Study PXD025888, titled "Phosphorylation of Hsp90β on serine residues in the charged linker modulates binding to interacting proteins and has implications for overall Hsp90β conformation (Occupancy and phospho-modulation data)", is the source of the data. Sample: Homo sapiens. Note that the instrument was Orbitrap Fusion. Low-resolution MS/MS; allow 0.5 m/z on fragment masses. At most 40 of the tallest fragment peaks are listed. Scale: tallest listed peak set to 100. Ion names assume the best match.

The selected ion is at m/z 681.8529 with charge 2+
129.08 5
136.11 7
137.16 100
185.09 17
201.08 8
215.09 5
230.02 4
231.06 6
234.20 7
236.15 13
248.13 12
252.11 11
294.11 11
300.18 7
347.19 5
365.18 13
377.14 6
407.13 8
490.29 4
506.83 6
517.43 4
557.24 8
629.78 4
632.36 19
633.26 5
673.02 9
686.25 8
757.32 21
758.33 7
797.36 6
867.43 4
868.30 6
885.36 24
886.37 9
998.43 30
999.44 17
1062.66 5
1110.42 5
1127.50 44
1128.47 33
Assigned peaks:
mz,ion
185.09,y1
300.18,y2
557.24,y4
686.25,y5
757.32,y6
885.36,y7
998.43,y8
1127.50,y9
632.36,y10 2+
236.15,b2
365.18,b3
867.43,y7-H2O
868.30,y7-NH3
1110.42,y9-NH3
347.19,b3-H2O
673.02,prec-H2O 2+
758.33,y6 iso1
886.37,y7 iso1
999.44,y8 iso1
1128.47,y9 iso1
Peptide matches:
1. VK(+8)ELQAEQEDR(+10) | very strong
PTMs: a heavy SILAC label on K2 and a heavy SILAC label on R11; Molecular formula: C43[13C]12H93N11[15N]6O22; Monoisotopic mass: 1361.6906 Da; Precursor error: +0.5 ppm; Explained intensity: 57%; Cleavages seen: 9 of 10; From protein: Vigilin (HDLBP, Q00341); Protein positions: 1038-1048; Measured neutral mass: 1361.691 Da; Order not shown by the fragments: Q8-E9